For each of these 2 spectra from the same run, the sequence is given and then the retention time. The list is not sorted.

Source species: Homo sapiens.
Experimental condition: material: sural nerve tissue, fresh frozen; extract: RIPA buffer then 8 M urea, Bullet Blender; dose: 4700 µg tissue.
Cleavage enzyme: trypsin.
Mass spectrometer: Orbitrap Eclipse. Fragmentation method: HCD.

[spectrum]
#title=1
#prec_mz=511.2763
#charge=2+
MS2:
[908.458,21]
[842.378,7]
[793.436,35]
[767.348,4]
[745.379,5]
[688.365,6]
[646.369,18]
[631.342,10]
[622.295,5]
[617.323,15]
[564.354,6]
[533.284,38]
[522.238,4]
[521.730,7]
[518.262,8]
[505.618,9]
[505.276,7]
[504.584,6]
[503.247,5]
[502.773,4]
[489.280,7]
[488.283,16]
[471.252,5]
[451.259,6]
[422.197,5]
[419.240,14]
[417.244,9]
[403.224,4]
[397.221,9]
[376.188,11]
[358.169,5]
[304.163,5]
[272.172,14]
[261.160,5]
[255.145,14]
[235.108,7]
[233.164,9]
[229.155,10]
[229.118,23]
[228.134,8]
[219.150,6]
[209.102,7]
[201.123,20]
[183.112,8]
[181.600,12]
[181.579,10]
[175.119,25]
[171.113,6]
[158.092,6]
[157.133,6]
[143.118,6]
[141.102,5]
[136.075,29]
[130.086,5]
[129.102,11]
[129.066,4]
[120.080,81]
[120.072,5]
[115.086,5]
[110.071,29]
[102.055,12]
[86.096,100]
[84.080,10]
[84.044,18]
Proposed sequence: IDFLNFPR - 0.99
Peak identities: 175.119 -> y1, 272.172 -> y2, 419.240 -> y3, 533.284 -> y4, 646.369 -> y5, 793.436 -> y6, 397.221 -> y6(2+), 908.458 -> y7, 229.118 -> b2, 376.188 -> b3, 158.092 -> y1-NH3, 255.145 -> y2-NH3, 201.123 -> a2, 228.134 -> internal LN, 233.164 -> internal FL-CO, 261.160 -> internal FL, 86.096 -> imm(L/I), 120.080 -> imm(F)
tR = 104.9 min

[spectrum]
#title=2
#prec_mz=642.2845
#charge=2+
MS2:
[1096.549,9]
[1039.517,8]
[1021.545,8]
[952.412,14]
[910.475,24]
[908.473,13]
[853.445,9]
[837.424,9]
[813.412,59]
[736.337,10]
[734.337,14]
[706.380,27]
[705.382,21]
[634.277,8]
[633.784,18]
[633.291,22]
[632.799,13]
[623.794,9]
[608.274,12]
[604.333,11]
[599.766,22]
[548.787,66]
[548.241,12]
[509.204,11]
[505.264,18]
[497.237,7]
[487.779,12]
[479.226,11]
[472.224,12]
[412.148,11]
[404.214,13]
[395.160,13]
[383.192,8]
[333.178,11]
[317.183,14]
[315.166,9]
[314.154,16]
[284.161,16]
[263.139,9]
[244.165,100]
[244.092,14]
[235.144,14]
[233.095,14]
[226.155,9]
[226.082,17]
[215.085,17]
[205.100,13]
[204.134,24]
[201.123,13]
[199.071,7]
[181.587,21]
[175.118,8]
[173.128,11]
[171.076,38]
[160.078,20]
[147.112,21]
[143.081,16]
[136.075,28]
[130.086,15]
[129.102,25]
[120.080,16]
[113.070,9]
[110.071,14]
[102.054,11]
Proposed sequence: MTVTDQVNC[Trioxidation]PK - 0.90
Peak identities: 147.112 -> y1, 244.165 -> y2, 395.160 -> y3, 509.204 -> y4, 608.274 -> y5, 736.337 -> y6, 952.412 -> y8, 233.095 -> b2, 548.241 -> b5, 129.102 -> y1-H2O, 130.086 -> y1-NH3, 226.155 -> y2-H2O, 215.085 -> b2-H2O, 314.154 -> b3-H2O, 205.100 -> a2, 633.291 -> precursor-H2O(2+)
tR = 49.2 min